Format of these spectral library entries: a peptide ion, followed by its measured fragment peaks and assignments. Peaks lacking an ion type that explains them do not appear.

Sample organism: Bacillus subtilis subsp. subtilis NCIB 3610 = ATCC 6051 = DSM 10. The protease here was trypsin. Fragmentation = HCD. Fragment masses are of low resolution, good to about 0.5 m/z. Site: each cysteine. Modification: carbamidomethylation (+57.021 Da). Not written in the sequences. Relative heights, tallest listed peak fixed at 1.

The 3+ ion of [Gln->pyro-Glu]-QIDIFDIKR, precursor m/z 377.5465
(208.80 1.00) y3++, (266.22 0.10) y4++, (286.24 0.14) y2-NH3, (303.21 0.98) y2, (396.32 0.05) y6++
(399.28 0.06) y3-NH3, (416.22 0.61) y3, (417.25 0.18) y3 isotope, (531.22 0.76) y4, (532.25 0.31) y4 isotope
(678.29 0.49) y5, (679.45 0.24) y5 isotope, (715.31 0.23) b6
Posterior probability: 99%

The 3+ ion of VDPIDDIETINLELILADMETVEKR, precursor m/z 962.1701
(215.18 0.28) b2, (303.24 0.31) y2, (312.12 0.34) b3, (432.20 0.23) y3, (554.17 0.34) y14+++
(632.39 0.19) y5, (740.27 0.23) a7, (891.19 1.00) y23+++, (892.43 0.42) y7, (944.10 0.20) y16++
(994.55 0.22) y17++, (1007.42 0.52) y8, (1008.35 0.31) y8 isotope, (1059.23 0.34) y18++, (1078.41 0.69) y9
(1079.53 0.53) y9 isotope, (1191.51 0.84) y10, (1192.51 0.63) y10 isotope
Posterior probability: 99%

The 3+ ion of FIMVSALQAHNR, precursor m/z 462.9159
(233.17 1.00) a2, (249.13 0.43) y4++, (261.15 0.25) b2, (272.14 0.07) y2-NH3, (289.21 0.12) y2
(313.26 0.05) y5++, (316.14 0.08) b6-H2O++, (369.85 0.13) y6++, (374.21 0.06) b3-H2O, (405.37 0.11) y7++
(426.26 0.18) y3, (448.87 0.38) y8++, (497.23 0.31) y4, (498.46 0.31) y9++, (563.93 0.29) y10++
(608.20 0.08) y5-NH3, (625.24 0.39) y5, (626.28 0.09) y5 isotope, (738.36 0.24) y6, (739.37 0.07) y6 isotope
(809.34 0.13) y7, (810.47 0.06) y7 isotope, (879.33 0.06) y8-NH3, (896.44 0.58) y8, (897.53 0.24) y8 isotope
(995.54 0.08) y9
Posterior probability: 99%

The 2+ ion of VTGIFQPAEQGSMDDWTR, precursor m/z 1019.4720
(201.12 0.28) b2, (230.13 0.38) a3, (240.13 1.00) b3-H2O, (258.24 0.38) b3, (276.09 0.75) y2
(343.20 0.95) a4, (371.18 0.48) b4, (462.18 0.75) y3, (518.15 0.21) b5, (577.17 0.73) y4
(646.17 0.23) b6, (696.69 0.75) y12++, (823.23 0.20) y6, (910.28 0.29) y7, (967.41 0.49) y8
(1078.31 0.24) y9-NH3, (1095.43 0.41) y9
Posterior probability: 99%